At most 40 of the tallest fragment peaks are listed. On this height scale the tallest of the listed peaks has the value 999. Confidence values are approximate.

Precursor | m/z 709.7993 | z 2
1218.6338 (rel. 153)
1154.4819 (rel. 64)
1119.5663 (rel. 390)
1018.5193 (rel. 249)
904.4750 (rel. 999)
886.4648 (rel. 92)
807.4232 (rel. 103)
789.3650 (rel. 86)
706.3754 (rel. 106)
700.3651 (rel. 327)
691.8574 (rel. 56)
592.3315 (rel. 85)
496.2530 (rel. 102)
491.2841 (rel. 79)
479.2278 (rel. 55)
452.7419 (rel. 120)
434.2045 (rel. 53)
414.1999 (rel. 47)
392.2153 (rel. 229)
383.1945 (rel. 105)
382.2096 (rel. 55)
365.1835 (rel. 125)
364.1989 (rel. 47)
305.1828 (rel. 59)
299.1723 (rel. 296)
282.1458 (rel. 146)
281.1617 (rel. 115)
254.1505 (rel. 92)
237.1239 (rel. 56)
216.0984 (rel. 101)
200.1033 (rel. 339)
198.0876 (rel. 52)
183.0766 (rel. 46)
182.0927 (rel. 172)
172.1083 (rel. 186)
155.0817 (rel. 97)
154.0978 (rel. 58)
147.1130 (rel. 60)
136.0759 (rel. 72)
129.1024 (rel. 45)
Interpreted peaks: 147.1130 (y1); 789.3650 (y7); 1154.4819 (y10); 129.1024 (y1-H2O); 237.1239 (a2); 136.0759 (immonium Y)
ID: YTSYDGPC(cam)QAEK 90%
Calculated monoisotopic mass: 1417.5820 Da | Cleavages seen: 3 of 11 | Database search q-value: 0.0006
Another precursor seems to contribute: QAVTNPTNTVSGTK, 2+, precursor 709.37. Ions: 200.1033 (b2); 299.1723 (b3); 305.1828 (y3); 392.2153 (y4); 491.2841 (y5); 592.3315 (y6); 706.3754 (y7); 807.4232 (y8); 904.4750 (y9); 1018.5193 (y10); 1119.5663 (y11); 1218.6338 (y12)

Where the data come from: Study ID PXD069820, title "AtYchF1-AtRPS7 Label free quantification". The sample analysed here came from Arabidopsis thaliana. Sample conditions: material: whole seedlings; time: 11 days old. Proteins were digested with trypsin. Acquired on Orbitrap Fusion Lumos with HCD.